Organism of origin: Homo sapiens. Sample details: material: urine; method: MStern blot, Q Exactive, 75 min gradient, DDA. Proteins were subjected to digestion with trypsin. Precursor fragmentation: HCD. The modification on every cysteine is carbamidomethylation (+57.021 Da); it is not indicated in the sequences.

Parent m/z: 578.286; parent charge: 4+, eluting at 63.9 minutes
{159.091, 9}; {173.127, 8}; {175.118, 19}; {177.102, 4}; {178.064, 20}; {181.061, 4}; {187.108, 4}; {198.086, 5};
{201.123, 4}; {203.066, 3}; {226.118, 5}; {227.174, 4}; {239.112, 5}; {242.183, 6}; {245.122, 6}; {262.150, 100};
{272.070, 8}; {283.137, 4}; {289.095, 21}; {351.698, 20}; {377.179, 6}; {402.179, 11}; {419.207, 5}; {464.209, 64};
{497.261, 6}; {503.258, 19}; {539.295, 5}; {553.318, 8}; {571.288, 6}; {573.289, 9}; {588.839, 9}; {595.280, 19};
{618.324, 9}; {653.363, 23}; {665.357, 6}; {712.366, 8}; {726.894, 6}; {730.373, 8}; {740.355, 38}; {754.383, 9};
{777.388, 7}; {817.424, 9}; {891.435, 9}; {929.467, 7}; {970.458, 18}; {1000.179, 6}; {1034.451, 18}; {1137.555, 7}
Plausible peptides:
1. CQLKSLGFDKVFM[Oxidation]YLSDSR (99%)
Modifications: oxidation on M13; Chemical formula: C102H160N26O31S2; Backbone bonds with an ion: 9 of 18; Protein: Uromodulin (UMOD, P07911); Location: 347-365; Taxon: Homo sapiens; Residues whose order the peaks leave open: C1-Q2, K4-V11, Y14-L15
Labelled peaks: y2 262.150, y4 464.209, y6 740.355, b2 289.095, y1 175.118, y8-CH4SO 970.458, y8 1034.451, b3 402.179, b12²⁺ 712.366, b2-NH3 272.070, int SL-CO 173.127, int LK 242.183, y3 377.179, y2-NH3 245.122, int SL 201.123, int SD 203.066